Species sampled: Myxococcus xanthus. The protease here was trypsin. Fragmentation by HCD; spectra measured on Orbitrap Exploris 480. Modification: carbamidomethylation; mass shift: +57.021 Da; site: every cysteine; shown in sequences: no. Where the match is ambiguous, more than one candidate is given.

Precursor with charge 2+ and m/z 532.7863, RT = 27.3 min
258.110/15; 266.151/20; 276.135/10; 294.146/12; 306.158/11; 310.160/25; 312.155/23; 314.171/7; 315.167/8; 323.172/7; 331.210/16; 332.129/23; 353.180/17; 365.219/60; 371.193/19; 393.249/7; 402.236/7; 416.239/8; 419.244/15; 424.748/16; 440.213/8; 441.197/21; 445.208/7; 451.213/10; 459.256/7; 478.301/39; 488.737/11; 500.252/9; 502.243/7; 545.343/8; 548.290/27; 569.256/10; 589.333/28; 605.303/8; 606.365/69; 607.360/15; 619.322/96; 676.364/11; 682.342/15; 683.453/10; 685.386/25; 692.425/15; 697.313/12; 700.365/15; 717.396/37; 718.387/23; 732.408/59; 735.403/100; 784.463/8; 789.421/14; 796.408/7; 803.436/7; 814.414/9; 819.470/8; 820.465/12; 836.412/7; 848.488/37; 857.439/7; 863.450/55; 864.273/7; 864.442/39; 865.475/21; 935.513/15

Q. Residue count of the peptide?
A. 9 amino acid residues.

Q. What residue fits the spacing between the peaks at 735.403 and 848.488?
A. The gap amounts to 113.085; the matching residue is leucine or isoleucine (L/I) at residue mass 113.084.

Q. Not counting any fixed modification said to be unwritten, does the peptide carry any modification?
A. None to report.

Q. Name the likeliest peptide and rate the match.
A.
1. ESLEQLFAK, probability 0.99

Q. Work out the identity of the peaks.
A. y6 = 735.403, y5 = 606.365, y3 = 365.219, y4 = 478.301, y6-H2O = 717.396, y7 = 848.488, y5-NH3 = 589.333, b3-H2O = 312.155, y6-NH3 = 718.387, b4-H2O = 441.197, LEQ internal = 371.193, LEQ-H2O internal = 353.180, y7++ = 424.748, EQ internal = 258.110, y8 = 935.513, b6-H2O = 682.342, b5-H2O = 569.256, y7-NH3++ = 416.239, y8-H2O++ = 459.256